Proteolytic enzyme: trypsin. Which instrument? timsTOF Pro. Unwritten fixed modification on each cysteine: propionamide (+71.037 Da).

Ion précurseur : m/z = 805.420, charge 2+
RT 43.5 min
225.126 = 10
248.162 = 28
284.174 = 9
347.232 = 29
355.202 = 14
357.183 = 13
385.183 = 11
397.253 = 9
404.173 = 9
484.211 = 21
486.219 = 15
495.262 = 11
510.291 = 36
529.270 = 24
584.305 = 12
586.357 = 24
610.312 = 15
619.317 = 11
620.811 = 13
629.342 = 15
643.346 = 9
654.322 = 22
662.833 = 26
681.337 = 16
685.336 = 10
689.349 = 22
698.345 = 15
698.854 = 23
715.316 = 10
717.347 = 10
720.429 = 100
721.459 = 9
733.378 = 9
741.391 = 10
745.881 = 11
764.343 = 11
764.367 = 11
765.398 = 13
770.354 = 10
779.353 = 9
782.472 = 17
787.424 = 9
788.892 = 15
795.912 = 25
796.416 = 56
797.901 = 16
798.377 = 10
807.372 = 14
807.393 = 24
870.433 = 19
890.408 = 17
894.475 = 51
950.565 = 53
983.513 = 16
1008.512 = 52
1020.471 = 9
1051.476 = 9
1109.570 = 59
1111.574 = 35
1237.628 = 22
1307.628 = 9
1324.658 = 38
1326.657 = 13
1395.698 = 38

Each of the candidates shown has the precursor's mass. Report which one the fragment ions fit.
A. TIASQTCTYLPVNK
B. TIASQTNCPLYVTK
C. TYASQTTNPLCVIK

B, i.e. TIASQTNCPLYVTK.

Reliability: very strong, 99%
Peak labels: y6 (720.429); y9 (1109.570); p-18^2+ (796.416); y8 (1008.512); y7 (894.475); y12 (1395.698); y11 (1324.658); y4 (510.291); y3 (347.232); y2 (248.162); y11^2+ (662.833); y11-17^2+ (654.322); y10 (1237.628); y12-18^2+ (689.349); b8 (890.408); y12^2+ (698.345); y10-18^2+ (610.312); b4-18 (355.202); b6-18 (584.305); y13-18^2+ (745.881); y10^2+ (619.317); y11-17 (1307.628)